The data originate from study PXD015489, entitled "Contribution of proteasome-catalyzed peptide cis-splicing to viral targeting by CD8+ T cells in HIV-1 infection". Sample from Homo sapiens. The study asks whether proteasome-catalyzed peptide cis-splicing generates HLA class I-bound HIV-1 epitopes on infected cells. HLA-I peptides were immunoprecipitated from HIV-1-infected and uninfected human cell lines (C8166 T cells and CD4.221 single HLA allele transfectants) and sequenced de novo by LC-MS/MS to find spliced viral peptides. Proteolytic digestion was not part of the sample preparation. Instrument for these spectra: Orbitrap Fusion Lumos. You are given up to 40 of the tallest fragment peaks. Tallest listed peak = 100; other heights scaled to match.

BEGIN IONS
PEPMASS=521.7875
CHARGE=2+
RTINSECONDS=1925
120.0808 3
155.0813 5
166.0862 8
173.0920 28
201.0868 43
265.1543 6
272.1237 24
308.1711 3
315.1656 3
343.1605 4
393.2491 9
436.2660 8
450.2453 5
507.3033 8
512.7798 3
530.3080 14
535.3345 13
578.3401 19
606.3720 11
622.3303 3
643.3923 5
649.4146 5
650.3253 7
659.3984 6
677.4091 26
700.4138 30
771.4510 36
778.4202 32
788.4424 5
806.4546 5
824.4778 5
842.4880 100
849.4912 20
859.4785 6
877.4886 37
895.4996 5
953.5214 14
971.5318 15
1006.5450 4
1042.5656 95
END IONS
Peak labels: 166.0862: y1; 265.1543: y2; 393.2491: y3; 530.3080: y4; 643.3923: y5; 700.4138: y6; 771.4510: y7; 842.4880: y8; 971.5318: y9; 201.0868: b2; 272.1237: b3; 343.1605: b4; 650.3253: b7; 778.4202: b8; 877.4886: b9; 953.5214: y9-H2O; 859.4785: b9-H2O; 173.0920: a2; 315.1656: a4; 622.3303: a7; 849.4912: a9; 512.7798: parent-H2O++; 1042.5656: parent; 308.1711: internal GLH; 436.2660: internal GLHK; 120.0808: imm(F)
Candidate peptides:
1) AEAAGLHKVF | near certain, 99%
Mods: none | Chemical formula: C48H75N13O13 | Precursor mass error: -0.3 ppm | Share of listed intensity explained: 82% | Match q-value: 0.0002 | Source protein: DNA topoisomerase 2-beta (TOP2B, Q02880) | Residues: 1001-1010 | Observed mass: 1041.560 Da